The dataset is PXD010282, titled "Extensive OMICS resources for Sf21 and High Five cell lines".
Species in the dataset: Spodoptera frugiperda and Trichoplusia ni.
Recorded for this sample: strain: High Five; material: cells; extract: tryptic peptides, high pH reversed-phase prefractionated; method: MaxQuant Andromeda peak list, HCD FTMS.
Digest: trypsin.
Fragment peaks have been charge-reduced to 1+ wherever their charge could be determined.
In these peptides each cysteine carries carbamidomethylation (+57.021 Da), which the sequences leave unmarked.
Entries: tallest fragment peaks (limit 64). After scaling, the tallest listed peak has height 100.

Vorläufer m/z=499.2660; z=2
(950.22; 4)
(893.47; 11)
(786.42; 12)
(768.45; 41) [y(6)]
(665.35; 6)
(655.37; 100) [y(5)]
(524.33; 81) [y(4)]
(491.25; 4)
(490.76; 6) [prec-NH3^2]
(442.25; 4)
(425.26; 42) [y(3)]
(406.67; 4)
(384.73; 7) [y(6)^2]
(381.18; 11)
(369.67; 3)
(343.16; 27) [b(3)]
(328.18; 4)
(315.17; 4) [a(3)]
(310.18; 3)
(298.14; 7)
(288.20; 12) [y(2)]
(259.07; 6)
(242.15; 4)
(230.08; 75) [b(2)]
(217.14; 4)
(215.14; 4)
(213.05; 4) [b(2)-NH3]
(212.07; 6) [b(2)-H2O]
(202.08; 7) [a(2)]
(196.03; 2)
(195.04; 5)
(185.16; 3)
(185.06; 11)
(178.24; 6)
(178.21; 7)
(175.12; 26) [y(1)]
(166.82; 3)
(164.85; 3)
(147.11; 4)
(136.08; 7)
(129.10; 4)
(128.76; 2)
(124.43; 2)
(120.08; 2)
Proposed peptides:
1) DNLMVHIR | 99%
Calculated monoisotopic mass: 996.5175 Da; Intensity explained: 74%; Neutral mass: 996.517 Da; Stretches of unproven order: D1-N2